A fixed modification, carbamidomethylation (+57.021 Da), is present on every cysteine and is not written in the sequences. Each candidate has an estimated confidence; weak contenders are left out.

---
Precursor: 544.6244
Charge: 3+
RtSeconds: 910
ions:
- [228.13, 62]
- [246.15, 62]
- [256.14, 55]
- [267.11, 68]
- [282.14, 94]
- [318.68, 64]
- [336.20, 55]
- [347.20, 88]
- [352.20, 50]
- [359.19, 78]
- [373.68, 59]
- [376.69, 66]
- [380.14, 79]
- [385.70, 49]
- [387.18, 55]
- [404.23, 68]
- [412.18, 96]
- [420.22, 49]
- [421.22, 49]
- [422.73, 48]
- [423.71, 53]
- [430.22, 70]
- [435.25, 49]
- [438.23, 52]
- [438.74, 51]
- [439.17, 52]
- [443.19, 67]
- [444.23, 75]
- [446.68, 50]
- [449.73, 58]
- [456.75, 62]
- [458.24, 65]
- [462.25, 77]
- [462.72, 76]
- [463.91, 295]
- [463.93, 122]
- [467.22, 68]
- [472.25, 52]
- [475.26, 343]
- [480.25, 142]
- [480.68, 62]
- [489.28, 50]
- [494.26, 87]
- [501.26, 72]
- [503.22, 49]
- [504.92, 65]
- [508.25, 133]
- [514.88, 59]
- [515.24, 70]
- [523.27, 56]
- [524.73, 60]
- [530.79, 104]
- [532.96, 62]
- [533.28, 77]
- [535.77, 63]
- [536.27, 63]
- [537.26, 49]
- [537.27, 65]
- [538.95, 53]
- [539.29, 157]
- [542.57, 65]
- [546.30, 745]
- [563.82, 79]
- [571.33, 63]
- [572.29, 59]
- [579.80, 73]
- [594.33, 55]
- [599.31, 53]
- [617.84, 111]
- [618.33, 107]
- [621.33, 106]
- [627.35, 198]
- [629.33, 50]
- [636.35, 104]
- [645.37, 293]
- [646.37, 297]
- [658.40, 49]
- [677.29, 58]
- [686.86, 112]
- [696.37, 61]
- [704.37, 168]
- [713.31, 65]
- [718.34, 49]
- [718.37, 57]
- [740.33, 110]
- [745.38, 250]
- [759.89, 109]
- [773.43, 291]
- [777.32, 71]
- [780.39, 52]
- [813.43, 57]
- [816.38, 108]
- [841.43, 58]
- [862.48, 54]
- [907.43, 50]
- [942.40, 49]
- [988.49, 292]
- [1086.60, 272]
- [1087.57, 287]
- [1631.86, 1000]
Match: LEHQLTHQVAAASAR (very high, 99%)
Modified residues: none
Formula: C69H114N24O22
Theoretical neutral mass: 1630.8540 Da
Share of listed intensity explained: 43%
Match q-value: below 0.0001
Protein: Cyclic-di-GMP phosphodiesterase, flagellum assembly factor TipF (tipF, A0A0H3C7P6)
Residues: 152-166
Taxon: Caulobacter vibrioides
Measured neutral mass: 1630.851 Da
Order taken from the database: H3-Q4, T6-H7, A12-R15
Ion assignments: a3 at 352.20; y4 at 404.23; b7-H2O++ at 421.22; b7++ at 430.22; y5-NH3 at 458.24; y13+++ at 463.91; y5 at 475.26; a4 at 480.25; b8++ at 494.26; b4 at 508.25; p-NH3+++ at 538.95; y6 at 546.30; y12-H2O++ at 617.84; y12-NH3++ at 618.33; b5 at 621.33; y7-H2O at 627.35; y7 at 645.37; y13-NH3++ at 686.86; b6-H2O at 704.37; y14++ at 759.89; y8 at 773.43; b7-H2O at 841.43; p at 1631.86

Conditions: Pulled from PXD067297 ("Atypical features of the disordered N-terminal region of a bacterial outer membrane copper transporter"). The sample originates from Caulobacter vibrioides NA1000. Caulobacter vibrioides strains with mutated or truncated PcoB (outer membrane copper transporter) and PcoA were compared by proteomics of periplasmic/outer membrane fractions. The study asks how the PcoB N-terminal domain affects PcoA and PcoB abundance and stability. enzyme=trypsin. Measured on timsTOF Pro.